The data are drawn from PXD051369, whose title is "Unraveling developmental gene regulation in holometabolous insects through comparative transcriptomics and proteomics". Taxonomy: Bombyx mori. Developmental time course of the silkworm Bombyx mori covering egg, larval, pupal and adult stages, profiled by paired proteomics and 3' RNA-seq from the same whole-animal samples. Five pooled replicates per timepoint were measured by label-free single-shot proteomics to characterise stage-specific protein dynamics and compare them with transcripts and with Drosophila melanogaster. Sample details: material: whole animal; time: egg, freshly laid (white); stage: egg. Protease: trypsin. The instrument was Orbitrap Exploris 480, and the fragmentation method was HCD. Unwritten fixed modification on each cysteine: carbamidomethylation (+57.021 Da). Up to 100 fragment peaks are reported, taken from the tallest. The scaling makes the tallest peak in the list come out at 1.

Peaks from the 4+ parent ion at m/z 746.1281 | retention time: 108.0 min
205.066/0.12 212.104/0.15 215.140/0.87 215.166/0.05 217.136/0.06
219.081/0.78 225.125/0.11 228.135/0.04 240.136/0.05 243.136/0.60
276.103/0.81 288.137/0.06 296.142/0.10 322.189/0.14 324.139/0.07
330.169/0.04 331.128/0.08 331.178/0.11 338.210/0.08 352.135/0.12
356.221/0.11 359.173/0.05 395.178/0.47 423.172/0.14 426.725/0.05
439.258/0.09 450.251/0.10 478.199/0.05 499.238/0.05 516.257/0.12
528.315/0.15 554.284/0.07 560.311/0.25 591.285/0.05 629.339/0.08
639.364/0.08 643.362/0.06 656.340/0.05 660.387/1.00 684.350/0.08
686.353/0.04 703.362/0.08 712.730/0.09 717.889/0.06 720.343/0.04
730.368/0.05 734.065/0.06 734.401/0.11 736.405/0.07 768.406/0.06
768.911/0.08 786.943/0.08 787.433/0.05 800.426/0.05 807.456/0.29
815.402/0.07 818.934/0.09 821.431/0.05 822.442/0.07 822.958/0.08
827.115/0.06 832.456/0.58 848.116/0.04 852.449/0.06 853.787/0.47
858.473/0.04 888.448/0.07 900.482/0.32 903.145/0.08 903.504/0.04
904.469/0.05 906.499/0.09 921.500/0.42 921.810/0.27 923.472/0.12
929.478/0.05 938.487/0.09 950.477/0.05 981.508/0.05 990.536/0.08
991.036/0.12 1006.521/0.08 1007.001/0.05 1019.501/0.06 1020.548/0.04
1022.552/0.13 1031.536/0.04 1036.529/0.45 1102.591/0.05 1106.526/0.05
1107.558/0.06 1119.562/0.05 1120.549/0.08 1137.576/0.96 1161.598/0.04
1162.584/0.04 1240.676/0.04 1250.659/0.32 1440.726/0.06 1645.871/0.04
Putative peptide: AM[+15.9949]GFPFDRPAPAATTLSDFLRPNM[+15.9949]AVR - 0.35
Interpreted peaks:
b(3)-CH4SO 212.10
b(2) 219.08
APA internal 240.14
b(3) 276.10
M[+15.9949]GF internal 352.14
b(4)-CH4SO 359.17
a(4) 395.18
b(4) 423.17
PFDR internal 516.26
y(9)-CH4SO²⁺ 528.32
y(9)²⁺ 560.31
y(6)-CH4SO 639.36
PFDRPA internal 684.35
y(6) 703.36
y(12)²⁺ 717.89
y(20)³⁺ 734.07
y(20)³⁺+i 734.40
y(13)-CH4SO²⁺ 736.41
y(13)²⁺ 768.41
y(13)²⁺+i 768.91
y(14)²⁺ 818.93
y(22)³⁺ 821.43
y(23)³⁺ 853.79
y(17)-CH4SO²⁺ 906.50
y(25)³⁺ 921.81
y(17)²⁺ 938.49
y(19)²⁺ 1022.55
y(9)-NH3 1102.59
b(10) 1106.53